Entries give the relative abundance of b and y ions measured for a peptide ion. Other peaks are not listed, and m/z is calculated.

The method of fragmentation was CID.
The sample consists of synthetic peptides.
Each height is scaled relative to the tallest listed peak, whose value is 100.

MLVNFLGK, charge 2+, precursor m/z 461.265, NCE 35
<peaks>
m/z=147.113, h=1, id=y1;
m/z=204.134, h=5, id=y2;
m/z=245.132, h=33, id=b2;
m/z=317.218, h=1, id=y3;
m/z=339.203, h=1, id=y6++;
m/z=344.200, h=7, id=b3;
m/z=395.745, h=1, id=y7++;
m/z=578.330, h=19, id=y5;
m/z=605.312, h=1, id=b5;
m/z=677.398, h=100, id=y6;
m/z=718.396, h=4, id=b6;
m/z=775.417, h=1, id=b7;
m/z=790.482, h=20, id=y7
</peaks>

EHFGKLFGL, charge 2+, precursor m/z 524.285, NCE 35
<peaks>
m/z=189.123, h=9, id=y2;
m/z=236.103, h=1, id=b4++;
m/z=267.109, h=29, id=b2;
m/z=289.189, h=1, id=y5++;
m/z=300.150, h=1, id=b5++;
m/z=336.192, h=10, id=y3;
m/z=356.692, h=1, id=b6++;
m/z=391.234, h=1, id=y7++;
m/z=414.177, h=21, id=b3;
m/z=430.227, h=7, id=b7++;
m/z=449.276, h=14, id=y4;
m/z=458.737, h=15, id=b8++;
m/z=459.763, h=25, id=y8++;
m/z=471.199, h=1, id=b4;
m/z=577.371, h=5, id=y5;
m/z=599.294, h=2, id=b5;
m/z=634.392, h=56, id=y6;
m/z=712.378, h=4, id=b6;
m/z=781.461, h=100, id=y7;
m/z=859.446, h=4, id=b7;
m/z=916.468, h=3, id=b8;
m/z=918.520, h=1, id=y8
</peaks>

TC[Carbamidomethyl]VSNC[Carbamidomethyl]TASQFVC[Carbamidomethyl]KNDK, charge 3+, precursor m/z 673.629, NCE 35
<peaks>
m/z=262.086, h=8, id=b2;
m/z=262.140, h=8, id=y2;
m/z=332.658, h=1, id=y5++;
m/z=361.154, h=3, id=b3;
m/z=376.183, h=1, id=y3;
m/z=382.192, h=1, id=y6++;
m/z=448.186, h=1, id=b4;
m/z=455.726, h=1, id=y7++;
m/z=504.278, h=1, id=y4;
m/z=519.755, h=1, id=y8++;
m/z=562.229, h=2, id=b5;
m/z=563.271, h=2, id=y9++;
m/z=649.314, h=4, id=y11++;
m/z=664.308, h=20, id=y5;
m/z=722.260, h=1, id=b6;
m/z=729.329, h=3, id=y12++;
m/z=763.377, h=1, id=y6;
m/z=786.351, h=5, id=y13++;
m/z=823.307, h=3, id=b7;
m/z=829.867, h=57, id=y14++;
m/z=879.374, h=100, id=b15++;
m/z=879.401, h=100, id=y15++;
m/z=894.344, h=1, id=b8;
m/z=910.445, h=1, id=y7;
m/z=936.887, h=1, id=b16++;
m/z=959.416, h=3, id=y16++;
m/z=1038.504, h=1, id=y8;
m/z=1109.435, h=1, id=b10;
m/z=1196.573, h=1, id=y10;
m/z=1515.603, h=1, id=b13
</peaks>

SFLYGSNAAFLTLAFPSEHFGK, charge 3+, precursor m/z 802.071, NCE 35
<peaks>
m/z=235.108, h=14, id=b2;
m/z=309.156, h=1, id=y5++;
m/z=348.192, h=42, id=b3;
m/z=351.203, h=2, id=y3;
m/z=352.672, h=1, id=y6++;
m/z=401.198, h=2, id=y7++;
m/z=474.732, h=3, id=y8++;
m/z=488.262, h=2, id=y4;
m/z=510.251, h=1, id=y9++;
m/z=511.255, h=18, id=b4;
m/z=566.793, h=1, id=y10++;
m/z=568.277, h=6, id=b5;
m/z=617.304, h=3, id=y5;
m/z=617.317, h=3, id=y11++;
m/z=655.309, h=4, id=b6;
m/z=673.859, h=3, id=y12++;
m/z=704.336, h=2, id=y6;
m/z=747.393, h=6, id=y13++;
m/z=769.352, h=1, id=b7;
m/z=840.389, h=2, id=b8;
m/z=911.426, h=2, id=b9;
m/z=948.457, h=100, id=y8;
m/z=1129.549, h=1, id=b21++;
m/z=1132.579, h=3, id=y10;
m/z=1171.578, h=1, id=b11;
m/z=1233.626, h=3, id=y11;
m/z=1272.626, h=1, id=b12;
m/z=1346.710, h=1, id=y12;
m/z=1385.710, h=1, id=b13;
m/z=1456.747, h=1, id=b14;
m/z=1493.779, h=1, id=y13;
m/z=1564.816, h=1, id=y14;
m/z=1700.868, h=1, id=b16
</peaks>

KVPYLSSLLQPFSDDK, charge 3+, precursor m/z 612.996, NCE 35
<peaks>
m/z=189.087, h=1, id=y3++;
m/z=228.171, h=1, id=b2;
m/z=262.140, h=4, id=y2;
m/z=301.189, h=1, id=b5++;
m/z=306.137, h=1, id=y5++;
m/z=325.223, h=1, id=b3;
m/z=354.664, h=27, id=y6++;
m/z=377.167, h=2, id=y3;
m/z=388.221, h=1, id=b7++;
m/z=418.693, h=5, id=y7++;
m/z=444.763, h=9, id=b8++;
m/z=464.199, h=5, id=y4;
m/z=475.235, h=4, id=y8++;
m/z=488.287, h=2, id=b4;
m/z=501.305, h=44, id=b9++;
m/z=531.777, h=2, id=y9++;
m/z=565.334, h=93, id=b10++;
m/z=575.293, h=5, id=y10++;
m/z=601.371, h=10, id=b5;
m/z=618.809, h=1, id=y11++;
m/z=675.351, h=1, id=y12++;
m/z=687.395, h=4, id=b12++;
m/z=688.403, h=3, id=b6;
m/z=708.320, h=100, id=y6;
m/z=730.911, h=3, id=b13++;
m/z=756.883, h=1, id=y13++;
m/z=775.435, h=5, id=b7;
m/z=788.424, h=4, id=b14++;
m/z=805.409, h=9, id=y14++;
m/z=836.378, h=31, id=y7;
m/z=845.938, h=5, id=b15++;
m/z=888.519, h=14, id=b8;
m/z=949.463, h=12, id=y8;
m/z=1001.603, h=12, id=b9;
m/z=1062.547, h=1, id=y9;
m/z=1129.662, h=11, id=b10;
m/z=1149.579, h=1, id=y10;
m/z=1236.611, h=1, id=y11;
m/z=1349.695, h=1, id=y12
</peaks>

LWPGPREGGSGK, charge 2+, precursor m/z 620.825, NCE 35
<peaks>
m/z=204.134, h=1, id=y2;
m/z=291.166, h=1, id=y3;
m/z=300.171, h=6, id=b2;
m/z=348.188, h=1, id=y4;
m/z=354.203, h=1, id=b6++;
m/z=394.206, h=1, id=y8++;
m/z=397.223, h=1, id=b3;
m/z=405.209, h=1, id=y5;
m/z=418.724, h=1, id=b7++;
m/z=422.717, h=1, id=y9++;
m/z=447.235, h=1, id=b8++;
m/z=454.245, h=1, id=b4;
m/z=471.244, h=100, id=y10++;
m/z=519.262, h=1, id=b10++;
m/z=534.252, h=1, id=y6;
m/z=551.298, h=1, id=b5;
m/z=564.283, h=5, id=y11++;
m/z=690.353, h=1, id=y7;
m/z=707.399, h=1, id=b6;
m/z=787.406, h=1, id=y8;
m/z=836.441, h=1, id=b7;
m/z=844.427, h=2, id=y9;
m/z=893.463, h=1, id=b8;
m/z=941.480, h=30, id=y10;
m/z=950.484, h=1, id=b9;
m/z=1037.516, h=1, id=b10;
m/z=1094.538, h=1, id=b11;
m/z=1127.559, h=1, id=y11
</peaks>

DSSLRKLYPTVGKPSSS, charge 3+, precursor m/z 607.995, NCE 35
<peaks>
m/z=193.082, h=1, id=y2;
m/z=203.066, h=2, id=b2;
m/z=253.134, h=1, id=y5++;
m/z=280.114, h=4, id=y3;
m/z=280.145, h=4, id=b5++;
m/z=290.098, h=1, id=b3;
m/z=331.179, h=1, id=y7++;
m/z=344.193, h=1, id=b6++;
m/z=377.167, h=21, id=y4;
m/z=381.703, h=4, id=y8++;
m/z=400.735, h=13, id=b7++;
m/z=403.182, h=2, id=b4;
m/z=430.230, h=100, id=y9++;
m/z=482.267, h=33, id=b8++;
m/z=505.262, h=7, id=y5;
m/z=511.761, h=20, id=y10++;
m/z=530.793, h=15, id=b9++;
m/z=559.283, h=9, id=b5;
m/z=562.283, h=58, id=y6;
m/z=581.317, h=10, id=b10++;
m/z=630.851, h=20, id=b11++;
m/z=632.351, h=3, id=y12++;
m/z=659.362, h=4, id=b12++;
m/z=661.352, h=51, id=y7;
m/z=687.378, h=12, id=b6;
m/z=710.401, h=4, id=y13++;
m/z=723.409, h=23, id=b13++;
m/z=762.399, h=43, id=y8;
m/z=766.943, h=5, id=y14++;
m/z=800.462, h=23, id=b7;
m/z=810.459, h=7, id=y15++;
m/z=815.452, h=8, id=b15++;
m/z=853.975, h=1, id=y16++;
m/z=858.968, h=7, id=b16++;
m/z=859.452, h=73, id=y9;
m/z=963.526, h=93, id=b8;
m/z=1022.515, h=8, id=y10;
m/z=1060.579, h=1, id=b9;
m/z=1135.599, h=1, id=y11;
m/z=1161.626, h=1, id=b10;
m/z=1260.695, h=1, id=b11;
m/z=1263.694, h=1, id=y12;
m/z=1317.716, h=1, id=b12;
m/z=1445.811, h=1, id=b13
</peaks>

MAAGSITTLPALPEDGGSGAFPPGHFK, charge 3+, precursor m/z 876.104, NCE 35
<peaks>
m/z=274.122, h=1, id=b3;
m/z=293.161, h=1, id=y5++;
m/z=294.181, h=1, id=y2;
m/z=331.143, h=1, id=b4;
m/z=341.687, h=1, id=y6++;
m/z=415.221, h=1, id=y7++;
m/z=418.175, h=2, id=b5;
m/z=431.240, h=1, id=y3;
m/z=479.251, h=1, id=y9++;
m/z=488.262, h=1, id=y4;
m/z=522.767, h=2, id=y10++;
m/z=531.260, h=3, id=b6;
m/z=579.788, h=3, id=y12++;
m/z=585.314, h=2, id=y5;
m/z=632.307, h=2, id=b7;
m/z=637.302, h=1, id=y13++;
m/z=682.367, h=24, id=y6;
m/z=701.823, h=1, id=y14++;
m/z=733.355, h=3, id=b8;
m/z=750.349, h=16, id=y15++;
m/z=806.891, h=4, id=y16++;
m/z=829.436, h=11, id=y7;
m/z=846.439, h=15, id=b9;
m/z=890.936, h=71, id=y18++;
m/z=900.473, h=2, id=y8;
m/z=943.492, h=1, id=b10;
m/z=947.478, h=24, id=y19++;
m/z=957.494, h=3, id=y9;
m/z=998.002, h=31, id=y20++;
m/z=1014.529, h=1, id=b11;
m/z=1044.526, h=2, id=y10;
m/z=1048.526, h=100, id=y21++;
m/z=1101.548, h=2, id=y11;
m/z=1127.613, h=4, id=b12;
m/z=1148.584, h=10, id=y23++;
m/z=1158.569, h=5, id=y12;
m/z=1212.613, h=12, id=y25++;
m/z=1224.666, h=1, id=b13;
m/z=1240.599, h=2, id=b26++;
m/z=1273.596, h=1, id=y13;
m/z=1353.708, h=1, id=b14;
m/z=1402.639, h=1, id=y14;
m/z=1468.735, h=1, id=b15;
m/z=1499.691, h=3, id=y15;
m/z=1612.775, h=1, id=y16;
m/z=1669.810, h=1, id=b18;
m/z=1780.865, h=1, id=y18;
m/z=1944.937, h=1, id=b21
</peaks>

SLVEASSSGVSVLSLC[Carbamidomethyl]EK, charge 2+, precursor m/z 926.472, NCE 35
<peaks>
m/z=276.155, h=2, id=y2;
m/z=300.192, h=3, id=b3;
m/z=429.234, h=7, id=b4;
m/z=436.186, h=28, id=y3;
m/z=500.271, h=10, id=b5;
m/z=517.781, h=2, id=y9++;
m/z=546.292, h=3, id=y10++;
m/z=549.270, h=30, id=y4;
m/z=587.304, h=14, id=b6;
m/z=633.324, h=5, id=y12++;
m/z=636.302, h=100, id=y5;
m/z=674.336, h=7, id=b7;
m/z=676.840, h=3, id=y13++;
m/z=712.359, h=1, id=y14++;
m/z=749.386, h=85, id=y6;
m/z=761.368, h=23, id=b8;
m/z=776.880, h=14, id=y15++;
m/z=818.389, h=12, id=b9;
m/z=826.414, h=16, id=y16++;
m/z=848.455, h=27, id=y7;
m/z=882.956, h=6, id=y17++;
m/z=917.457, h=89, id=b10;
m/z=935.487, h=100, id=y8;
m/z=1004.490, h=12, id=b11;
m/z=1034.555, h=29, id=y9;
m/z=1091.577, h=55, id=y10;
m/z=1103.558, h=17, id=b12;
m/z=1178.609, h=35, id=y11;
m/z=1216.642, h=30, id=b13;
m/z=1265.641, h=38, id=y12;
m/z=1303.674, h=14, id=b14;
m/z=1352.673, h=28, id=y13;
m/z=1416.758, h=10, id=b15;
m/z=1423.710, h=8, id=y14;
m/z=1552.752, h=5, id=y15;
m/z=1576.789, h=6, id=b16;
m/z=1651.821, h=1, id=y16;
m/z=1705.831, h=9, id=b17
</peaks>

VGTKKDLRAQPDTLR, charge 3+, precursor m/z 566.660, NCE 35
<peaks>
m/z=175.119, h=4, id=y1;
m/z=195.129, h=1, id=y3++;
m/z=258.145, h=1, id=b3;
m/z=288.203, h=1, id=y2;
m/z=301.169, h=1, id=y5++;
m/z=315.184, h=1, id=b6++;
m/z=365.198, h=1, id=y6++;
m/z=386.240, h=2, id=b4;
m/z=389.251, h=9, id=y3;
m/z=449.777, h=8, id=b8++;
m/z=478.767, h=2, id=y8++;
m/z=485.296, h=2, id=b9++;
m/z=504.278, h=2, id=y4;
m/z=514.335, h=9, id=b5;
m/z=535.309, h=100, id=y9++;
m/z=549.325, h=20, id=b10++;
m/z=592.823, h=10, id=y10++;
m/z=597.851, h=1, id=b11++;
m/z=601.330, h=4, id=y5;
m/z=629.362, h=24, id=b6;
m/z=655.365, h=10, id=b12++;
m/z=656.870, h=12, id=y11++;
m/z=705.889, h=1, id=b13++;
m/z=720.918, h=5, id=y12++;
m/z=729.389, h=1, id=y6;
m/z=742.446, h=2, id=b7;
m/z=762.431, h=5, id=b14++;
m/z=771.442, h=4, id=y13++;
m/z=799.952, h=2, id=y14++;
m/z=800.426, h=3, id=y7;
m/z=898.547, h=1, id=b8;
m/z=956.527, h=1, id=y8;
m/z=969.584, h=1, id=b9;
m/z=1097.643, h=1, id=b10
</peaks>

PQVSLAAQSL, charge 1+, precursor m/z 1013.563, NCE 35
<peaks>
m/z=325.187, h=36, id=b3;
m/z=412.219, h=13, id=b4;
m/z=418.230, h=4, id=y4;
m/z=489.267, h=2, id=y5;
m/z=525.303, h=20, id=b5;
m/z=596.340, h=44, id=b6;
m/z=602.351, h=8, id=y6;
m/z=667.377, h=49, id=b7;
m/z=689.383, h=16, id=y7;
m/z=788.451, h=5, id=y8;
m/z=795.436, h=100, id=b8;
m/z=882.468, h=71, id=b9
</peaks>

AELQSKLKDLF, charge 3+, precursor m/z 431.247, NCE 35
<peaks>
m/z=166.086, h=3, id=y1;
m/z=201.087, h=9, id=b2;
m/z=279.170, h=1, id=y2;
m/z=314.171, h=1, id=b3;
m/z=318.192, h=1, id=y5++;
m/z=329.182, h=1, id=b6++;
m/z=382.239, h=1, id=y6++;
m/z=385.724, h=1, id=b7++;
m/z=394.197, h=1, id=y3;
m/z=425.755, h=3, id=y7++;
m/z=442.230, h=1, id=b4;
m/z=449.771, h=1, id=b8++;
m/z=489.785, h=3, id=y8++;
m/z=507.285, h=1, id=b9++;
m/z=522.292, h=1, id=y4;
m/z=529.262, h=1, id=b5;
m/z=546.327, h=100, id=y9++;
m/z=563.827, h=4, id=b10++;
m/z=610.848, h=14, id=y10++;
m/z=635.376, h=1, id=y5;
m/z=657.357, h=1, id=b6;
m/z=763.471, h=1, id=y6;
m/z=770.441, h=1, id=b7;
m/z=850.503, h=1, id=y7;
m/z=898.536, h=1, id=b8;
m/z=978.562, h=1, id=y8;
m/z=1013.563, h=1, id=b9
</peaks>